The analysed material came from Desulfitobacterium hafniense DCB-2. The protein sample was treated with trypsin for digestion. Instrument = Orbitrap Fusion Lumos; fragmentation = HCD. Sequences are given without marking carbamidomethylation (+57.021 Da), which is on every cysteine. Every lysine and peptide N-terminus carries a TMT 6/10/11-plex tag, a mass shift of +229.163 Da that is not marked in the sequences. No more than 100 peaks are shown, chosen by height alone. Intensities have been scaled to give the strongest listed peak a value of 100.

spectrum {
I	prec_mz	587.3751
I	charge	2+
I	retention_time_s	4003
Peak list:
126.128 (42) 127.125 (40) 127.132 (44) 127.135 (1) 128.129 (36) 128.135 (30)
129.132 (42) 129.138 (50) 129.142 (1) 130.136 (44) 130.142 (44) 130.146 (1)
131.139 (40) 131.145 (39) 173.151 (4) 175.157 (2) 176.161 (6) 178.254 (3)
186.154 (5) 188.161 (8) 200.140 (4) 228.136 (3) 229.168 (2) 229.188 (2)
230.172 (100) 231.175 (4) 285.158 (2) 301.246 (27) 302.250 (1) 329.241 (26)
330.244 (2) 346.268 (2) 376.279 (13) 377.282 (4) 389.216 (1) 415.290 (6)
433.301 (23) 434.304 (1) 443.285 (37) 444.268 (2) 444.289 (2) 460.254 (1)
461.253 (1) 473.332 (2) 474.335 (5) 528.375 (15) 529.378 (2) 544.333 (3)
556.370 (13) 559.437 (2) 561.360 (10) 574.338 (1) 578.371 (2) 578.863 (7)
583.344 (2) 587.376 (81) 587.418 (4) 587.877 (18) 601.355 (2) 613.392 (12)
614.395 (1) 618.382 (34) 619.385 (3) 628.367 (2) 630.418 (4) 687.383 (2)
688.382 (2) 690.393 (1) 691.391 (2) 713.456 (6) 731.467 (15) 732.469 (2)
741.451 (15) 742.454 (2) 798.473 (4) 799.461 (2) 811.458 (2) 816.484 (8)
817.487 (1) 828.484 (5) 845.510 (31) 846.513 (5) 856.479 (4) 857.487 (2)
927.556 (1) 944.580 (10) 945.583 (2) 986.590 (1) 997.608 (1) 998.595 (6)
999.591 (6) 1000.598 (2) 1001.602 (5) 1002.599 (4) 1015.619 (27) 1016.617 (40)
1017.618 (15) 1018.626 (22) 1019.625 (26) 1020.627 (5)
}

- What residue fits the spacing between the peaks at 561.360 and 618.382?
  Observed difference: 57.022. Matching residue: glycine (G). Residue mass: 57.021.

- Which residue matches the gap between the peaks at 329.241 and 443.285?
  The gap comes to 114.044. The residue that fits is asparagine (N), residue mass 114.043.

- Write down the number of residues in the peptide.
  The peptide is 7 residues long.

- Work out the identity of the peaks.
  y1 (376.279); y2 (433.301); y3 (561.360); y4 (618.382); y5 (731.467); y6 (845.510); b1 (329.241); b2 (443.285); b3 (556.370); b4 (613.392); b5 (741.451); b6 (798.473); y3-NH3 (544.333); y4-NH3 (601.355); y6-NH3 (828.484); a1 (301.246); a2 (415.290); a3 (528.375); a5 (713.456); parent-H2O²⁺ (578.371); parent-NH3²⁺ (578.863); parent²⁺ (587.376); int(NL-CO) (200.140); int(NL) (228.136); int(NLG) (285.158); intact tag (230.172); tag reporter (126.128); tag reporter (127.125); tag reporter (127.132); tag reporter (127.135); tag reporter (128.129); tag reporter (128.135); tag reporter (129.132); tag reporter (129.138); tag reporter (129.142); tag reporter (130.136); tag reporter (130.142); tag reporter (130.146); tag reporter (131.139); tag reporter (131.145); intact tag isotope (231.175); a1 isotope (302.250); b1 isotope (330.244); y1 isotope (377.282); y2 isotope (434.304); b2 isotope (444.289); a3 isotope (529.378); parent²⁺ isotope (587.877); b4 isotope (614.395); y4 isotope (619.385); y5 isotope (732.469); b5 isotope (742.454); y6 isotope (846.513)

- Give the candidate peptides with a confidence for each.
  1. VNLGQGK: secure

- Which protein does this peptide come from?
  Arginine--tRNA ligase (argS, B8FZ89), residues 120 to 126.